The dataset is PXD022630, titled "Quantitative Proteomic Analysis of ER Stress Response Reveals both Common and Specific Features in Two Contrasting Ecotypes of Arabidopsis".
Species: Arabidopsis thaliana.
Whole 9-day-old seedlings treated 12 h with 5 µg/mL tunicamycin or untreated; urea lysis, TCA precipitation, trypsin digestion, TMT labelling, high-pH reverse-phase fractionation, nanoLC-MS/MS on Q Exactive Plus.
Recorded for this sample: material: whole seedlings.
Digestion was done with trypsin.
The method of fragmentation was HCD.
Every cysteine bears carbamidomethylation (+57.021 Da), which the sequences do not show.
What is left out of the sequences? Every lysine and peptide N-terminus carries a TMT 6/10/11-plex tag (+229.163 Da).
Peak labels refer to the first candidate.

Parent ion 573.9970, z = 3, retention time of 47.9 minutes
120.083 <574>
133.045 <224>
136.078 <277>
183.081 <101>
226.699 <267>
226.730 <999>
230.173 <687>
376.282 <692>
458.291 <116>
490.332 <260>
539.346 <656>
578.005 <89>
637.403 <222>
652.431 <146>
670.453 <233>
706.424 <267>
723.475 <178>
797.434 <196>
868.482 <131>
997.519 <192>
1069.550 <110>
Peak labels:
- y1, 376.28
- y2, 539.35
- y3, 652.43
- y4, 723.48
- b2, 490.33
- b3, 637.40
- b4, 797.43
- b5, 868.48
- b6, 997.52
- imm F, 120.08
- imm C(cam), 133.05
- imm Y, 136.08
- intact tag, 230.17
Assignment: FLFCAEAIYK, confident, 99%
Molecular formula: C77[13C]8H128N14[15N]2O19S
Error: +12.8 ppm
Intensity explained: 67%
Backbone bonds with an ion: 8 of 9
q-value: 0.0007
From protein: Ribulose bisphosphate carboxylase large chain (rbcL, O03042)
Organism: Arabidopsis thaliana
Precursor neutral mass: 1718.969 Da